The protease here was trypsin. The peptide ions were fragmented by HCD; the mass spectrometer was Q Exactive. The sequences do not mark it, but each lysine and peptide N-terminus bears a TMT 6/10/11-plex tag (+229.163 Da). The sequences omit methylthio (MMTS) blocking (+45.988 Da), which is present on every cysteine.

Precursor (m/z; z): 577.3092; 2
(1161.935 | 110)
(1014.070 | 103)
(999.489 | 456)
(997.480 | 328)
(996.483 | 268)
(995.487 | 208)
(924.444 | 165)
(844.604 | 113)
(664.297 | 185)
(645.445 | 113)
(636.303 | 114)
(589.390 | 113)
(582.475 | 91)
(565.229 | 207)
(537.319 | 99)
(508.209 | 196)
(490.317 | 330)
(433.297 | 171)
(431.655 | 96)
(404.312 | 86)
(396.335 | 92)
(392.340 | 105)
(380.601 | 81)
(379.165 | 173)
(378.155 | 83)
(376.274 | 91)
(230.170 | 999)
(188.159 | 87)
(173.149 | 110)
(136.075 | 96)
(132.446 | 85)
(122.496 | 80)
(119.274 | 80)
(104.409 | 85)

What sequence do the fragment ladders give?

The precursor's neutral mass is 1152.604 Da, given m/z 577.3092 and charge 2+.

Start at 19.018 (water plus a proton) and follow the y series from the C-terminus:
y1 376.274: +357.256 = K(+229.16)
y2 433.297: +57.023 = G
y3 490.317: +57.020 = G
y4 589.390: +99.073 = V
MH+ exceeds the last y ion by 564.22, corresponding to a gap (could be C(+45.99) + W, after taking off the terminal +229.16, in either order)

In the b series, reading runs from the N-terminus and begins at a proton (1.007):
b1 379.165: +378.158 = C(+45.99) with the terminal +229.16
b2 508.209: +129.044 = E
b3 565.229: +57.020 = G
b4 664.297: +99.068 = V
From the last b ion up to MH+ less water: 471.30 = a gap (could be K(+229.16) + N, in either order)

It matches CEGVGGK, which is 1152.604 Da by calculation.

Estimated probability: 0.99
Fragment ions:
y1 376.274
y2 433.297
y3 490.317
y4 589.390
b1 379.165
b2 508.209
b3 565.229
b4 664.297
a4 636.303
tag ion 230.170